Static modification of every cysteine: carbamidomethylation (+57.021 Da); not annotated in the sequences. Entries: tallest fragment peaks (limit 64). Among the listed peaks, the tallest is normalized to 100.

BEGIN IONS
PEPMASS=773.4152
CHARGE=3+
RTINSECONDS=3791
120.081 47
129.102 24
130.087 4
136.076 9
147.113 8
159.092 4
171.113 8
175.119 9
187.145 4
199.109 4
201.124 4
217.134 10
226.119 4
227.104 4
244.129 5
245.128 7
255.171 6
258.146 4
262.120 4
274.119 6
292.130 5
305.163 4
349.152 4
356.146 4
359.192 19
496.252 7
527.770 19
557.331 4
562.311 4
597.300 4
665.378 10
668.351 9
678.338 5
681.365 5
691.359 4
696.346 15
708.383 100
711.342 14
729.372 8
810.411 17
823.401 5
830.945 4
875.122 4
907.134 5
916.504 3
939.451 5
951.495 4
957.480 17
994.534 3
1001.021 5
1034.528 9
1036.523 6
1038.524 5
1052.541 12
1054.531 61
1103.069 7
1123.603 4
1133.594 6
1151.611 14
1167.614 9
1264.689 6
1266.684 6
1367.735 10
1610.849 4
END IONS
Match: IGFGSFVDKTVLPFVNTHPDK, almost certain, 99%
Formula: C109H164N26O30 | Theoretical neutral mass: 2317.2107 Da | Source protein: Integrin beta-2 (ITGB2, P05107) | Residues: 166-186 | Species: Homo sapiens | Measured neutral mass: 2317.224 Da
Annotation: [(120.081, "imm(F)"), (129.102, "y1-H2O"), (130.087, "y1-NH3"), (147.113, "y1"), (171.113, "b2"), (201.124, "int. TV"), (217.134, "int. PF-CO"), (244.129, "y2-H2O"), (245.128, "int. PF"), (262.120, "int. GFG"), (274.119, "int. FGS-H2O"), (292.130, "int. FGS"), (349.152, "int. GFGS"), (359.192, "y3"), (496.252, "y4"), (527.770, "y9++"), (597.300, "y5"), (696.346, "int. PFVNTH"), (711.342, "y6"), (810.411, "y7"), (823.401, "b8"), (951.495, "b9"), (957.480, "y8"), (1001.021, "y18++"), (1034.528, "b10-H2O"), (1036.523, "y9-H2O"), (1052.541, "b10"), (1054.531, "y9"), (1103.069, "y20++"), (1133.594, "b11-H2O"), (1151.611, "b11"), (1167.614, "y10"), (1264.689, "b12"), (1266.684, "y11"), (1367.735, "y12"), (1610.849, "y14")]

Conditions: In terms of species, the sample is from Homo sapiens. Sample details: clinical group: histologically normal; time: adult; material: natural killer cells; extract: basic reversed-phase peptide fractionation; method: basic reversed-phase fractionation, LTQ Orbitrap Elite; fraction: 04. Proteolysis: trypsin. Fragmentation by HCD.